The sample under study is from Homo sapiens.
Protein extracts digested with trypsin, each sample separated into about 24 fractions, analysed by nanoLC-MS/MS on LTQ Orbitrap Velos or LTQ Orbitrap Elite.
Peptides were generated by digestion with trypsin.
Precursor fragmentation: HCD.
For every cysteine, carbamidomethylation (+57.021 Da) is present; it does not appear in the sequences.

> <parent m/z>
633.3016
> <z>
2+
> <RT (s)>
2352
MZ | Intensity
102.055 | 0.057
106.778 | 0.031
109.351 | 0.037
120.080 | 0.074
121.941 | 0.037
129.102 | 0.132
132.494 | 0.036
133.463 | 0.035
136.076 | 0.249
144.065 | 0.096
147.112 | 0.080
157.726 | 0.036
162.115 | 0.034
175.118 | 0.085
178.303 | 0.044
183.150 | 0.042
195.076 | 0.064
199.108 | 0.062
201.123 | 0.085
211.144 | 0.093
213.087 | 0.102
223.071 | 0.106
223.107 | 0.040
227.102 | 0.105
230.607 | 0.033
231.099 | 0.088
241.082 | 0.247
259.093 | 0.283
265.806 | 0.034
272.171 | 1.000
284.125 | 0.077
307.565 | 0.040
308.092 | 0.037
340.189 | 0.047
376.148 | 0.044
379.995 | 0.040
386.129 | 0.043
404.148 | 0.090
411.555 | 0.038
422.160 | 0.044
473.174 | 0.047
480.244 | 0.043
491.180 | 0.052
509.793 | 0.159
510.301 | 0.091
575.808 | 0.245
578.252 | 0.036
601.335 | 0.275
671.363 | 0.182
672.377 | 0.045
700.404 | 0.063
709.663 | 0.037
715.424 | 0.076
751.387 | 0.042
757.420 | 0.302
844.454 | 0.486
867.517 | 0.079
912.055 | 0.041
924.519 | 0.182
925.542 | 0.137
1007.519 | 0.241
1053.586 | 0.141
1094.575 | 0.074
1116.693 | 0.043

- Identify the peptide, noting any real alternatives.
  (ac)-ESYSGVTLDPR (high)

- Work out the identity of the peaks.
  102.055,imm. E
136.076,imm. Y
144.065,a1
175.118,y1
201.123,int(VT)
213.087,int(DP)
231.099,a2
241.082,b2-H2O
259.093,b2
272.171,y2
404.148,b3-H2O
422.160,b3
491.180,b4-H2O
601.335,y5
700.404,y6
757.420,y7
844.454,y8
1007.519,y9

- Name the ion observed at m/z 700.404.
  The ion y6 accounts for m/z 700.404: the last 6 residues (VTLDPR), charge 1+.

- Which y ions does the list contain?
  y1, y2, y5, y6, y7, y8 and y9.